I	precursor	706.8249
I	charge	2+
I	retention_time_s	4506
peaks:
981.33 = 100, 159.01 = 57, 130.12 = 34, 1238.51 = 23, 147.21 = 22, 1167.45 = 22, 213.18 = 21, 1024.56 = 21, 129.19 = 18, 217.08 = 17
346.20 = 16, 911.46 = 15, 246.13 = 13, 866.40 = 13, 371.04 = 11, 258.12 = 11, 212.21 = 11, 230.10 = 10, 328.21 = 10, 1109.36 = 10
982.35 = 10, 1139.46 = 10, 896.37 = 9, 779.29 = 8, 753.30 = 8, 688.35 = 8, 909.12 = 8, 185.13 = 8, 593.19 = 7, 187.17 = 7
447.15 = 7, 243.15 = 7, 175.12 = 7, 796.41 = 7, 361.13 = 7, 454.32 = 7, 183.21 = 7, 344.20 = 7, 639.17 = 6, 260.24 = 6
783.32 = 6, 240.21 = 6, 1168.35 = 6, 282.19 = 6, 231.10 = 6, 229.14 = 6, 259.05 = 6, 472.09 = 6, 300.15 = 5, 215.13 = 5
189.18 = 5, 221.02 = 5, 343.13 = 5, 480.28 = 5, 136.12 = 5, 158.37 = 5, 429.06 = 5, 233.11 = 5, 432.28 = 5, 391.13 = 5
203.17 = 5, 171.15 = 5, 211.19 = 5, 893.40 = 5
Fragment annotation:
  129.19 y(1)-H2O
  130.12 y(1)-NH3
  147.21 y(1)
  159.01 Imm-W
  175.12 a(2)
  185.13 b(2)-H2O
  203.17 b(2)
  229.14 y(2)-NH3
  246.13 y(2)
  361.13 a(3)
  371.04 b(3)-H2O
  432.28 y(3)
  639.17 b(5)
  753.30 b(6)
  866.40 b(7)
  893.40 y(7)-H2O
  911.46 y(7)
  981.33 b(8)
  982.35 b(8) M+1
  1024.56 y(8)
  1139.46 a(9)
  1167.45 b(9)
  1168.35 b(9) M+1
Candidates, best first:
1) DSWLDNIDWVK with a sodium ion in place of a proton (+21.982 Da) (unlocalised) (90%)

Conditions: Sample: Homo sapiens. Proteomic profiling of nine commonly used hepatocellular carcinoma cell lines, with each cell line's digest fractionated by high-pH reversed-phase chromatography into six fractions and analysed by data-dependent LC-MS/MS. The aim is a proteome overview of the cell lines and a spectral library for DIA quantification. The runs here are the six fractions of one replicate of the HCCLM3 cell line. Recorded for this sample: run type: fraction series; strain: HCCLM3; material: cultured cells; health: hepatocellular carcinoma; medium: DMEM with 10% fetal bovine serum; extract: whole-cell lysate tryptic peptides, high-pH reversed-phase fractionated; fraction: 4. The digestion used trypsin. Instrument: Q Exactive HF, HCD. Fragments were measured at unit resolution, so match them within 0.5 m/z.